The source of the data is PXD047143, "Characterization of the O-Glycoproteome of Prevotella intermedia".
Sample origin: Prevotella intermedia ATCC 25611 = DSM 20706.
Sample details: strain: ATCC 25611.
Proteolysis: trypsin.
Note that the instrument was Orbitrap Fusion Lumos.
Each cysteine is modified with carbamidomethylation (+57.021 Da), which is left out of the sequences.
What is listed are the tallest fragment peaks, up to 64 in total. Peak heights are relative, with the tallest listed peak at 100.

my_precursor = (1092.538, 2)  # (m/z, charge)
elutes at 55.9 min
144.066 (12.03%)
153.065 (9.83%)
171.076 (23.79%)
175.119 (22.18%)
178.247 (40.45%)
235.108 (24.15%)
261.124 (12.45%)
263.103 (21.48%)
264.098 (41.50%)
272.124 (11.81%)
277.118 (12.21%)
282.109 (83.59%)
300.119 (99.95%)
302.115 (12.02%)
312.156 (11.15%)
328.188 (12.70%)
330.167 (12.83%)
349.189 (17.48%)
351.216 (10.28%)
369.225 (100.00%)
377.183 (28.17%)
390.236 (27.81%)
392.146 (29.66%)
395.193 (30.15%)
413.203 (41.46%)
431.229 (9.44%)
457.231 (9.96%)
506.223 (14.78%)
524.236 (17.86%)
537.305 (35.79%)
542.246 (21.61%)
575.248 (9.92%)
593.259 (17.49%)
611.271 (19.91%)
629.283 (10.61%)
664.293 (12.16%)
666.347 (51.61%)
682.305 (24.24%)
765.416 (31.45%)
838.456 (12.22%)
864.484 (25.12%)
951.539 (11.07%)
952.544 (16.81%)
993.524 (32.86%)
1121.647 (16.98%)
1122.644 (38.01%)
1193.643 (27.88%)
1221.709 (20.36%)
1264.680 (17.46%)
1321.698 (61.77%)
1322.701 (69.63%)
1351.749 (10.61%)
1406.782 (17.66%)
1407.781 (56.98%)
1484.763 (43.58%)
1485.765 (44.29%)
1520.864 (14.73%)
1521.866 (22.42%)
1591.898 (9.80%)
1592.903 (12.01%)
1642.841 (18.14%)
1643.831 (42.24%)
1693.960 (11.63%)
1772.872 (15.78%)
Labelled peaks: 390.236 = y4 | 537.305 = y5 +F | 666.347 = y6 +E | 765.416 = y7 +V | 864.484 = y8 +V | 993.524 = y9 +E | 1193.643 = y11 +TV | 1264.680 = y12 +A | 1321.698 = y13 +G | 1484.763 = y14 +Y | 1642.841 = y16 +SA | 300.119 = b2 +(ac)-EQ | 413.203 = b3 +L | 542.246 = b4 +E | 629.283 = b5 +S | 282.109 = b2-H2O | 395.193 = b3-H2O | 524.236 = b4-H2O | 611.271 = b5-H2O | 682.305 = b6-H2O | 144.066 = a1 | 272.124 = a2 | 235.108 = int(AY) | 277.118 = int(EF) | 312.156 = int(LES-H2O) | 328.188 = int(VEV) | 330.167 = int(LES) | 457.231 = int(EVVE) | 1322.701 = y13 13C | 1485.765 = y14 13C
Interpretation: (ac)-EQLESAYGATVEVVEFSGVK
Conf.: 80%